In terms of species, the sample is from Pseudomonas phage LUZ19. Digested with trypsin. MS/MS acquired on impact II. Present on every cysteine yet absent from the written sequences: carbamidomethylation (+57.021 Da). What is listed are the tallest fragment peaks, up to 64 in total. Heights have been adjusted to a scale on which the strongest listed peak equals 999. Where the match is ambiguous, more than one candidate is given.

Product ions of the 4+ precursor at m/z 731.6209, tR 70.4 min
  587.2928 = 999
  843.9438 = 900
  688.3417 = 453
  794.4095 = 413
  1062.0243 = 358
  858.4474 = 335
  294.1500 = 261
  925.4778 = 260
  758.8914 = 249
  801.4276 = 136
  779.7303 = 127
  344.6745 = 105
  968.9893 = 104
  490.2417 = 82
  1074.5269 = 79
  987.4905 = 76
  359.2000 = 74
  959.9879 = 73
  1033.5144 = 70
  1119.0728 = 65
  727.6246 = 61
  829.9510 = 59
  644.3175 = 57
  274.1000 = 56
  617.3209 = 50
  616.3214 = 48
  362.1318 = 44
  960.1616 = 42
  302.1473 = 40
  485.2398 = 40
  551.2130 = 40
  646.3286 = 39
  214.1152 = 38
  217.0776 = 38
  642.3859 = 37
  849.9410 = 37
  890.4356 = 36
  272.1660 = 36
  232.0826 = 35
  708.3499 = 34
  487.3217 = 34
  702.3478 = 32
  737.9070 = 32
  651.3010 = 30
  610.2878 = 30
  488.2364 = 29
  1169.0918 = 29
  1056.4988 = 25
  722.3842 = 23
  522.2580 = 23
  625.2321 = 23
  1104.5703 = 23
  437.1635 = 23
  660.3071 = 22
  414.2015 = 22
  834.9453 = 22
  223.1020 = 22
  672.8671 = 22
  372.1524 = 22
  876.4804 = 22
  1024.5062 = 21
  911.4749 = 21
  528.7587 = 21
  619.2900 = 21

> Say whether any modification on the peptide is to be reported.
No, none.

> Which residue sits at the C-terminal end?
R (arginine).

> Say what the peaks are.
  359.2000 y3
  490.2417 y4
  587.2928 y5
  294.1500 y5²⁺
  688.3417 y6
  344.6745 y6²⁺
  801.4276 y7
  858.4474 y8
  987.4905 y9
  1074.5269 y10
  619.2900 y11²⁺
  616.3214 b10²⁺
  672.8671 b11²⁺
  758.8914 b13²⁺
  794.4095 b14²⁺
  843.9438 b15²⁺
  925.4778 b16²⁺
  617.3209 b16³⁺
  968.9893 b17²⁺
  646.3286 b17³⁺
  1033.5144 b18²⁺
  1062.0243 b19²⁺
  708.3499 b19³⁺
  1169.0918 b21²⁺
  779.7303 b21³⁺
  485.2398 y9-H2O²⁺
  1056.4988 y10-H2O
  528.7587 y10-H2O²⁺
  610.2878 y11-H2O²⁺
  660.3071 y12-NH3²⁺
  834.9453 b15-H2O²⁺
  959.9879 b17-H2O²⁺
  1024.5062 b18-H2O²⁺
  437.1635 internal-YSEG

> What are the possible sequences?
1. RVVETFIDRDLGDAVYSEGLTPMSPR, near certain, 99%

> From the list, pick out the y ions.
y3, y4, y5, y6, y7, y8, y9, y10 and y11.

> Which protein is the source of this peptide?
Major capsid protein (gp32, A9J7B7), residues 178 to 203.

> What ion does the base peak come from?
m/z 587.2928 is assigned as y5, that is, the last 5 residues (PMSPR), charge 1+.